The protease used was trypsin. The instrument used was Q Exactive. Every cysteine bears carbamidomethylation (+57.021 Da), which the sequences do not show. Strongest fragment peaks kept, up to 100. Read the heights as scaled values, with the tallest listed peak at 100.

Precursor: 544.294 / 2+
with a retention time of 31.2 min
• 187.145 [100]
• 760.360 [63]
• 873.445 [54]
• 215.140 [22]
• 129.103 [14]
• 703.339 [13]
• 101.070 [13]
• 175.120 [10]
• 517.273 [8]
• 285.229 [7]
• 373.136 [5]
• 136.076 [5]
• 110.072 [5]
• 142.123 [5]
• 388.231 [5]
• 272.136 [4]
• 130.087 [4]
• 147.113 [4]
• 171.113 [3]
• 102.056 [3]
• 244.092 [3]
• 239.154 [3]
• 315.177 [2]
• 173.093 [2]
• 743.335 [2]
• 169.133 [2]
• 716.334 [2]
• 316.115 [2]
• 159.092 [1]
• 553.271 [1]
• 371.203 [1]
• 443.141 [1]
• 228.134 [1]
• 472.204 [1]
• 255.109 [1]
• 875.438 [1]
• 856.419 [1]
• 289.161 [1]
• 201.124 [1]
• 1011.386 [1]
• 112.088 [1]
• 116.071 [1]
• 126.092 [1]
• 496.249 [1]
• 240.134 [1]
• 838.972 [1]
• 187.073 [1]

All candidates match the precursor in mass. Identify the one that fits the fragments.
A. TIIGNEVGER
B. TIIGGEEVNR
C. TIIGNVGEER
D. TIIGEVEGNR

Chosen: B (TIIGGEEVNR).

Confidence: 0.99
Ions assigned: 102.056 imm. E, 112.088 imm. R-NH3, 171.113 int(IG), 175.120 y1, 187.073 int(GE), 187.145 a2, 215.140 b2, 228.134 int(IGG), 244.092 int(GGE), 272.136 y2-NH3, 289.161 y2, 316.115 int(GEE), 371.203 y3-NH3, 373.136 int(GGEE), 388.231 y3, 472.204 int(EEVN), 517.273 y4, 703.339 y6, 743.335 y7-NH3, 760.360 y7, 856.419 y8-NH3, 873.445 y8